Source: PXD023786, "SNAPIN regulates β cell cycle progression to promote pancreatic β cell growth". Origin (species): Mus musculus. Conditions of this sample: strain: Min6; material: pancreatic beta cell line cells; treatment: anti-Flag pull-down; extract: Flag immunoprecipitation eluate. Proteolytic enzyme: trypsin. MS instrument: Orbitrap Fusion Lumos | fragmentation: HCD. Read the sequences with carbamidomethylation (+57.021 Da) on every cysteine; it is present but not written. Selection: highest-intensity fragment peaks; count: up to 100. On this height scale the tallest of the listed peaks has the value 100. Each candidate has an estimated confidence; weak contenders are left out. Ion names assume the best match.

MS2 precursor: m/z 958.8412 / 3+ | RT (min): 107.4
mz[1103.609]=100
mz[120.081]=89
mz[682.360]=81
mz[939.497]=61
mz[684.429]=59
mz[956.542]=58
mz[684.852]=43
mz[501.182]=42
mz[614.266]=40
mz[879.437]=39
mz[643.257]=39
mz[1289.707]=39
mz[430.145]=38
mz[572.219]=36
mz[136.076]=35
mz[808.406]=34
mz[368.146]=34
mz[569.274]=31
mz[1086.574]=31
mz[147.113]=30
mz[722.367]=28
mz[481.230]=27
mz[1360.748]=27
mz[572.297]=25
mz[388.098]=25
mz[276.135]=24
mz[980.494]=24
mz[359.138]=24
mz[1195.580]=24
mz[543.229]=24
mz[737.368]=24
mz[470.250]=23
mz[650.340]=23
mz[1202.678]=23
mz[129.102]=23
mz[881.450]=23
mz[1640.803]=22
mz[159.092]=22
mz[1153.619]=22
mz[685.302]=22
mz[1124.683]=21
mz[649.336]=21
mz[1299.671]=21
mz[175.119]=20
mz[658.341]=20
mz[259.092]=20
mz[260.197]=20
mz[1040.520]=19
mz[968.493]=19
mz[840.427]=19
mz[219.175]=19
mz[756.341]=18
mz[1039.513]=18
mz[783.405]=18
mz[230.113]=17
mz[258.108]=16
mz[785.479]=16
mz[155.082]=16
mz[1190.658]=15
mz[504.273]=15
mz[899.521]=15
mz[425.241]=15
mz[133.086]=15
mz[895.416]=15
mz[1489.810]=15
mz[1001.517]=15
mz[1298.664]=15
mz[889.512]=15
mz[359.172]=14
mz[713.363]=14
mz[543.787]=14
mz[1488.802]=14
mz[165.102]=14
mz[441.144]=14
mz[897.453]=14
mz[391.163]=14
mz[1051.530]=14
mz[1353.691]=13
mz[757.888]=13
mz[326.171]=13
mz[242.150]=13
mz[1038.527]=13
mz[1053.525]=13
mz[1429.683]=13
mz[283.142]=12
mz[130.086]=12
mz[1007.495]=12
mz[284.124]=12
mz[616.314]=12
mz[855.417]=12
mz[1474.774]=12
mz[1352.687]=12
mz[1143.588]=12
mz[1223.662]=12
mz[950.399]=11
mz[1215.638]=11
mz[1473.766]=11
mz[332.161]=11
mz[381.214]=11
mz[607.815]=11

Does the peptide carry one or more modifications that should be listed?
Yep: oxidation on M2.

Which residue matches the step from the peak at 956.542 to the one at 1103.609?
Difference 147.067, in line with phenylalanine (F) (residue mass 147.068).

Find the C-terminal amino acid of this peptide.
K = lysine.

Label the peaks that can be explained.
147.113 -> y1 +K, 260.197 -> y2 +I, 684.429 -> y6, 785.479 -> y7 +T, 899.521 -> y8 +N, 956.542 -> y9 +G, 1103.609 -> y10 +F, 1202.678 -> y11 +V, 1289.707 -> y12 +S, 1360.748 -> y13 +A, 1488.802 -> y15 +GA, 1153.619 -> y24++, 359.138 -> b3 +PM[Oxidation]N, 569.274 -> b5 +PL, 682.360 -> b6 +I, 783.405 -> b7 +T, 840.427 -> b8 +G, 939.497 -> b9 +V, 1086.574 -> b10 +F, 1143.588 -> b11 +G, 129.102 -> y1-H2O, 130.086 -> y1-NH3, 230.113 -> GAT internal, 276.135 -> FGA internal, 326.171 -> PLD internal, 425.241 -> PLDV internal, 120.081 -> immonium F, 1489.810 -> y15 isotope

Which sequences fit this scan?
PM[Oxidation]NPLITGVFGATAGAASVFGNTPLDVIK
ID confidence: good

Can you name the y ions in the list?
y1, y2, y6, y7, y8, y9, y10, y11, y12, y13, y15 and y24.